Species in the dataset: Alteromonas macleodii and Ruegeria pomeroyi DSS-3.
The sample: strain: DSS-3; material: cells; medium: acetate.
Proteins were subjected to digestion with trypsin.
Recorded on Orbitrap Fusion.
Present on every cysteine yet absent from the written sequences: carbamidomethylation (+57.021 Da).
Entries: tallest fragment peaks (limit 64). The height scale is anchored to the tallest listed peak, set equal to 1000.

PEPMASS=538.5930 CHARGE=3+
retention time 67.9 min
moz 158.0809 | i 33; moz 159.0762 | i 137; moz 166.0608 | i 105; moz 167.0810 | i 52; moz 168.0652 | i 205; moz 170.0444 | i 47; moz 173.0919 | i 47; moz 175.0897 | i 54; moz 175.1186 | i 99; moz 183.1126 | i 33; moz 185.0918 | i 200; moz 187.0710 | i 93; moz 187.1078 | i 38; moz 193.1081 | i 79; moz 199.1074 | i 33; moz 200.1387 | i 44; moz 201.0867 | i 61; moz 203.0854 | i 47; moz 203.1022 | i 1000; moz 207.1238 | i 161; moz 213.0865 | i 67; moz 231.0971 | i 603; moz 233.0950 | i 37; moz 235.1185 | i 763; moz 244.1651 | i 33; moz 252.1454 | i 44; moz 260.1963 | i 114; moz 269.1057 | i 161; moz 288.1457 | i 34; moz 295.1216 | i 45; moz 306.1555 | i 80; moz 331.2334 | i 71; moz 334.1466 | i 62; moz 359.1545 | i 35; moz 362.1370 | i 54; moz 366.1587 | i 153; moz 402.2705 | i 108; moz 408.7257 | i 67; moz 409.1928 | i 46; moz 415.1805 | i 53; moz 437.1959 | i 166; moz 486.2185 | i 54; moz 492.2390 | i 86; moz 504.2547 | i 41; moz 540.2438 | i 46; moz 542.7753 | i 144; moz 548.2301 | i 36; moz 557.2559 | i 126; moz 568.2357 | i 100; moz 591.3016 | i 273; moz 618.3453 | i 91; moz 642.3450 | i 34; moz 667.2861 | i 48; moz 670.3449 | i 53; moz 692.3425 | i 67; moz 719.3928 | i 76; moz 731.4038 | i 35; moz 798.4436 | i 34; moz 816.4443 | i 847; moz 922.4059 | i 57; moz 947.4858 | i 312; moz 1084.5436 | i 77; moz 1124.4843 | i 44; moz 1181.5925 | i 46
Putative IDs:
#1 TEMAPHMPTSEAALK - confident, 99%
Mods: none
Mass error: -1.1 ppm
Intensity explained: 76%
Bonds covered: 11 of 14
From protein: Polyamine ABC trasnporter, periplasmic polyamine-binding protein (SPO3473, Q5LMT9)
Species: Ruegeria pomeroyi
Peak labels: internal-EA-CO (173.0919) | internal-MA-CO (175.0897) | internal-PT (199.1074) | internal-EA (201.0867) | internal-MA (203.0854) | a2+ (203.1022) | internal-PH-CO (207.1238) | b2-H2O+ (213.0865) | b2+ (231.0971) | internal-PH (235.1185) | y2+ (260.1963) | internal-HM (269.1057) | internal-APH (306.1555) | y3+ (331.2334) | b6++ (334.1466) | internal-SEAA (359.1545) | b3+ (362.1370) | internal-PHM (366.1587) | y4+ (402.2705) | y8++ (408.7257) | internal-PTSE (415.1805) | internal-MAPH (437.1959) | internal-PTSEA (486.2185) | y10++ (542.7753) | internal-PTSEAA (557.2559) | y11++ (591.3016) | y6+ (618.3453) | b6+ (667.2861) | y13++ (692.3425) | y7+ (719.3928) | y8+ (816.4443) | y9+ (947.4858) | y10+ (1084.5436) | y11+ (1181.5925)